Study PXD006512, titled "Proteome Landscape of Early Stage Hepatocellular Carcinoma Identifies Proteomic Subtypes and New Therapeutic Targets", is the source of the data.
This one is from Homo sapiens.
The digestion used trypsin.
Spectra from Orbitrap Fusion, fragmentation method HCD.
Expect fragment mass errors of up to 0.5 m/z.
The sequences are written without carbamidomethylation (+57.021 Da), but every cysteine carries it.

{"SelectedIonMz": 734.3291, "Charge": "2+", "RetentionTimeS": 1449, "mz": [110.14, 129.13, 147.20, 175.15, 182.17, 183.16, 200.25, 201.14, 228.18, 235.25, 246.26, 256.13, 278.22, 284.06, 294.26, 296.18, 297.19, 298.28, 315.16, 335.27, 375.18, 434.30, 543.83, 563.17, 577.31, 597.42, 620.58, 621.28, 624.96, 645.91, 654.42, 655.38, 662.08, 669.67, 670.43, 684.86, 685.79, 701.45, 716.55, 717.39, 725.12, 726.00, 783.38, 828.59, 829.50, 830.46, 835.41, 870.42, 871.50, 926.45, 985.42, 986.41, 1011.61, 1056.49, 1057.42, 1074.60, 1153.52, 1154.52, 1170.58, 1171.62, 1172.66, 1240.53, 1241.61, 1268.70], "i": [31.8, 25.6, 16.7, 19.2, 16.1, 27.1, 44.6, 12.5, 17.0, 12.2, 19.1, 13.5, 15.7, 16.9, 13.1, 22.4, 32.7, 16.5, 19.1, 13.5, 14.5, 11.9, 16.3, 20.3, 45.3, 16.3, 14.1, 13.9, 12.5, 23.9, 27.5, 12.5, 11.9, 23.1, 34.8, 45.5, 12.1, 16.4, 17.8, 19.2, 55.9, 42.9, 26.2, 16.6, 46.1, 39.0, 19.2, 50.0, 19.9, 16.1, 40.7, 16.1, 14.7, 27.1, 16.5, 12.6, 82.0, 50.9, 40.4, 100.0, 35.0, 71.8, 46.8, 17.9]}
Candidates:
1. QVSPADSGEYVCR | confident, 99%
Molecular formula: C60H94N18O23S
Monoisotopic mass: 1466.6460 Da
Error: -1.6 ppm
Matched intensity: 44%
Bonds covered: 11 of 12
Source protein: Basement membrane-specific heparan sulfate proteoglycan core protein (HSPG2, P98160)
Location: 2106-2118
Precursor neutral mass: 1466.644 Da
Cleavage: one end was not made by the enzyme
Stretches of unproven order: G8-E9
Ions assigned: y1 = 175.15, a2 = 200.25, b2 = 228.18, b3-18 = 297.19, b3 = 315.16, y2 = 335.27, y3 = 434.30, y10^2 = 577.31, y4 = 597.42, y12^2 = 670.43, precursor-18^2 = 725.12, y6 = 783.38, y7 = 870.42, y7 isotope = 871.50, y8 = 985.42, y8 isotope = 986.41, y9 = 1056.49, y9 isotope = 1057.42, y10 = 1153.52, y10 isotope = 1154.52, y11 = 1240.53, y11 isotope = 1241.61